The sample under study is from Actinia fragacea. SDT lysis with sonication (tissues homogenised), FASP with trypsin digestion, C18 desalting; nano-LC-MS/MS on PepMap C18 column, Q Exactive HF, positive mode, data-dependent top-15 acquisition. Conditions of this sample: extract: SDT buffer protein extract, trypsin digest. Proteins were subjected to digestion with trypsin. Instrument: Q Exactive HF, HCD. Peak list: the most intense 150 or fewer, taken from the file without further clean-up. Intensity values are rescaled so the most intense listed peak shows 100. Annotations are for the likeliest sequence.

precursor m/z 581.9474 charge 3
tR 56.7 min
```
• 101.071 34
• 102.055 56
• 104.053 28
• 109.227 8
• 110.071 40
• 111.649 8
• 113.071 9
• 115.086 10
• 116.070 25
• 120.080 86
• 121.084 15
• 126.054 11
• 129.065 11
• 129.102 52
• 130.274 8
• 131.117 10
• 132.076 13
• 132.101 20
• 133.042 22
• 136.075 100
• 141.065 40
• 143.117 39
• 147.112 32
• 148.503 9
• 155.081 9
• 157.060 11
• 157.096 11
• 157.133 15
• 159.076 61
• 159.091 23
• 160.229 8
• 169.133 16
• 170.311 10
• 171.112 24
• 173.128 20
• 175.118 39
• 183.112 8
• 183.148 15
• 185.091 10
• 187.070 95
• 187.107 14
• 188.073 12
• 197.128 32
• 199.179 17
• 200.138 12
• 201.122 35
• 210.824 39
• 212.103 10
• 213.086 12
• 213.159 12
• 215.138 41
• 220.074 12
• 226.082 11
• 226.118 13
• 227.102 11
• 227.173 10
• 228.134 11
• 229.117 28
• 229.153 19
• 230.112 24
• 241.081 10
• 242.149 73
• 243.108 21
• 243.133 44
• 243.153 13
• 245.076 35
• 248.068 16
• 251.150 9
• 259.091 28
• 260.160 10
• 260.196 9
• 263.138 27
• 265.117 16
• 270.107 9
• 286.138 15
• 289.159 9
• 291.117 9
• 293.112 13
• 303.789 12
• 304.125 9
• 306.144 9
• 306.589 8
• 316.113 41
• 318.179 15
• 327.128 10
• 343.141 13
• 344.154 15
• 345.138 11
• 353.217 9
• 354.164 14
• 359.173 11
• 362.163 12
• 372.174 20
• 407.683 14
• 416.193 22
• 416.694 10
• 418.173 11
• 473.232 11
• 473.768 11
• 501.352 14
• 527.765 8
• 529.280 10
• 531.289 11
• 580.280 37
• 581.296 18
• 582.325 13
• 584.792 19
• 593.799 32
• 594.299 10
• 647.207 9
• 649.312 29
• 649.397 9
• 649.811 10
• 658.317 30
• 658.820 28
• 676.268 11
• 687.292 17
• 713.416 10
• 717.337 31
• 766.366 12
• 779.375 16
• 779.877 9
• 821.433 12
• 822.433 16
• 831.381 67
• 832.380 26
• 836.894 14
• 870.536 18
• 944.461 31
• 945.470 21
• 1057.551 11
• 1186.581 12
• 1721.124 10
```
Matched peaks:
| m/z | ion |
|---|---|
| 175.118 | y1 |
| 289.159 | y2 |
| 580.280 | y4 |
| 717.337 | y5 |
| 359.173 | y5^2 |
| 831.381 | y6 |
| 416.193 | y6^2 |
| 944.461 | y7 |
| 1057.551 | y8 |
| 529.280 | y8^2 |
| 1186.581 | y9 |
| 593.799 | y9^2 |
| 658.317 | y10^2 |
| 779.375 | y12^2 |
| 836.894 | y13^2 |
| 187.070 | b2 |
| 316.113 | b3 |
| 407.683 | y6-NH3^2 |
| 584.792 | y9-H2O^2 |
| 649.312 | y10-H2O^2 |
| 159.076 | a2 |
| 354.164 | ELE-H2O internal |
| 372.174 | ELE internal |
| 101.071 | imm Q |
| 102.055 | imm E |
| 110.071 | imm H |
| 136.075 | imm Y |
| 188.073 | b2 M+1 |
| 416.694 | y6^2 M+1 |
| 594.299 | y9^2 M+1 |
| 649.811 | y10-H2O^2 M+1 |
| 658.820 | y10^2 M+1 |
| 779.877 | y12^2 M+1 |
| 832.380 | y6 M+1 |
| 945.470 | y7 M+1 |
Leading candidate: ADELEELINHYQNR [near certain]
Chemical formula: C74H114N22O27
Monoisotopic mass: 1742.8224 Da
Explained intensity: 37%
Bond coverage: 12 of 13
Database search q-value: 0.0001
Protein: Clathrin heavy chain (LOC116303332, A0A6P8IR16)
Protein positions: 1281-1294
Specificity: one end was not made by the enzyme
Order not shown by the fragments: Y11-Q12